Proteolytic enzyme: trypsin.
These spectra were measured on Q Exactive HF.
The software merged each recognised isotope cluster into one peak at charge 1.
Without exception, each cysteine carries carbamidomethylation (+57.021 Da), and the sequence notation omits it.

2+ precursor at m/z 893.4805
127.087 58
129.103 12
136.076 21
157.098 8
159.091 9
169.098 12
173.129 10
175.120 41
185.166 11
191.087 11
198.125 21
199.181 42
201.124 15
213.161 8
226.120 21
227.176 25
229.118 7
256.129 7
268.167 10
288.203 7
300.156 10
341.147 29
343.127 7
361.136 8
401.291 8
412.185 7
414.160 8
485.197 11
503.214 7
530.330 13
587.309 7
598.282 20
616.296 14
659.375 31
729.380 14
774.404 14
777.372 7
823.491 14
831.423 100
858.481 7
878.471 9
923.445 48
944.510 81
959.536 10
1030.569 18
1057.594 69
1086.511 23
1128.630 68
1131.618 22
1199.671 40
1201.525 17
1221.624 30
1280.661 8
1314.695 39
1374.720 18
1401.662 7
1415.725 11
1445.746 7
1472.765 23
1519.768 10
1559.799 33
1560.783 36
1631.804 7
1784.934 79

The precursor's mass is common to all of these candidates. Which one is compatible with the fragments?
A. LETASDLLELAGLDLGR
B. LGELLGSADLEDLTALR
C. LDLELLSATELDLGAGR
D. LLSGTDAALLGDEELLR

Choose D, LLSGTDAALLGDEELLR.

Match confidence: very high, 99%
Peak annotations:
| m/z | ion |
|---|---|
| 173.129 | internal-LS-CO |
| 175.120 | y(1)+ |
| 199.181 | a(2)+ |
| 201.124 | internal-LS |
| 227.176 | b(2)+ |
| 288.203 | y(2)+ |
| 361.136 | internal-SGTD |
| 401.291 | y(3)+ |
| 530.330 | y(4)+ |
| 587.309 | b(6)+ |
| 659.375 | y(5)+ |
| 729.380 | b(8)+ |
| 774.404 | y(6)+ |
| 831.423 | y(7)+ |
| 944.510 | y(8)+ |
| 1057.594 | y(9)+ |
| 1128.630 | y(10)+ |
| 1199.671 | y(11)+ |
| 1314.695 | y(12)+ |
| 1472.765 | y(14)+ |
| 1559.799 | y(15)+ |